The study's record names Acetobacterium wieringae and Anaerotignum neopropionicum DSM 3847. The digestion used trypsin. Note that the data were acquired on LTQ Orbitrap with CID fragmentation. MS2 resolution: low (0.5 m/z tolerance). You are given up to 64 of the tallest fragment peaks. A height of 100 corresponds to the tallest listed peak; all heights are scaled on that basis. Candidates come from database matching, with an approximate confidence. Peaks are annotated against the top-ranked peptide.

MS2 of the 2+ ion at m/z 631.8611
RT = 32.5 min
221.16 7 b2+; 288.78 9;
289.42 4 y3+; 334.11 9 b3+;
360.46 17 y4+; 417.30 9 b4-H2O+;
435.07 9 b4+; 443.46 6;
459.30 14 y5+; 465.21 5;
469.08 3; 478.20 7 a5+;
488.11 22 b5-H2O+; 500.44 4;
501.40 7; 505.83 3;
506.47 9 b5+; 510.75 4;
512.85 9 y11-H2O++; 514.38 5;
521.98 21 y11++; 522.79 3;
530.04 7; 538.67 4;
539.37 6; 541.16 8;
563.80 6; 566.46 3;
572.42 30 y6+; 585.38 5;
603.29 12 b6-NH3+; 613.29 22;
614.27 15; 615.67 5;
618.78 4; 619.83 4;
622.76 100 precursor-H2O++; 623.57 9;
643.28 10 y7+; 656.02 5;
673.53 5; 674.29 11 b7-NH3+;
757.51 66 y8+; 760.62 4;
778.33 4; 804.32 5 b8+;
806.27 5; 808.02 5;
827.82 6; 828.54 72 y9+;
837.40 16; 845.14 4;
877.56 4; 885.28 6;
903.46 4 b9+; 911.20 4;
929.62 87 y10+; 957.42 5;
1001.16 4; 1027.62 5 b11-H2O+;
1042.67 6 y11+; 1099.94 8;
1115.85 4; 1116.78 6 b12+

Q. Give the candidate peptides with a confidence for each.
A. YGLTANAIVAAAK, probability 0.99

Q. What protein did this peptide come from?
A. Transketolase family protein (LNN31_01860, A0ABY6HFL7, Acetobacterium wieringae), residues 294 to 306 (not unique: other genes encoding it, 1).

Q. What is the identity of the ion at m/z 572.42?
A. The signal at m/z 572.42 corresponds to y6+, namely the last 6 residues (IVAAAK), charge 1+.